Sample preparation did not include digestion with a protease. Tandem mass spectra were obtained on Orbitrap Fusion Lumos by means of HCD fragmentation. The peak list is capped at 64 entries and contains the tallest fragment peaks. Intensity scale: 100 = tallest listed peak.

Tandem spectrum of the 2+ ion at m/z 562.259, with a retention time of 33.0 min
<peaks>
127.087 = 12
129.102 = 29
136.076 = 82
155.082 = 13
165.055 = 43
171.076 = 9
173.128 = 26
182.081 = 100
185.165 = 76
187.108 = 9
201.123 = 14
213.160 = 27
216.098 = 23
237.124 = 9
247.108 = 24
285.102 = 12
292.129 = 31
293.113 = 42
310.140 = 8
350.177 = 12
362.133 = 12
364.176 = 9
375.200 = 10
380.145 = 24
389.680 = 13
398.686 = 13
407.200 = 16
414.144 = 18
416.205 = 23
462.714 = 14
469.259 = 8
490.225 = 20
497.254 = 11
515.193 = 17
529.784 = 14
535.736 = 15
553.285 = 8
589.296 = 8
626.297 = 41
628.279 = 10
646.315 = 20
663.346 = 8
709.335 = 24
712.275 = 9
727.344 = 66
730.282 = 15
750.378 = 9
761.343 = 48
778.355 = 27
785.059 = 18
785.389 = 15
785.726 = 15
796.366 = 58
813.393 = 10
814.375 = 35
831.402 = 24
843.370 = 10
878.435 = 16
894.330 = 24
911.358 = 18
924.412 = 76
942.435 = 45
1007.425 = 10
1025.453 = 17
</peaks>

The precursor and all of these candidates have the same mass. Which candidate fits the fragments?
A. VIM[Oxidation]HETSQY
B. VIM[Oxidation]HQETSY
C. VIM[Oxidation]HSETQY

The answer is A. A count of matched b and y ions gives 10 for A, 5 for B and 7 for C.

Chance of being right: 99%
Marked peaks:
- 182.081: y1
- 310.140: y2
- 911.358: y7
- 213.160: b2
- 497.254: b4
- 626.297: b5
- 727.344: b6
- 364.176: b6 2+
- 814.375: b7
- 942.435: b8
- 292.129: y2-H2O
- 293.113: y2-NH3
- 380.145: y3-NH3
- 894.330: y7-NH3
- 663.346: b6-CH4SO
- 709.335: b6-H2O
- 750.378: b7-CH4SO
- 796.366: b7-H2O
- 398.686: b7-H2O 2+
- 878.435: b8-CH4SO
- 462.714: b8-H2O 2+
- 185.165: a2
- 469.259: a4
- 216.098: int. SQ
- 285.102: int. M[Oxidation]H
- 414.144: int. M[Oxidation]HE
- 515.193: int. M[Oxidation]HET
- 136.076: immonium Y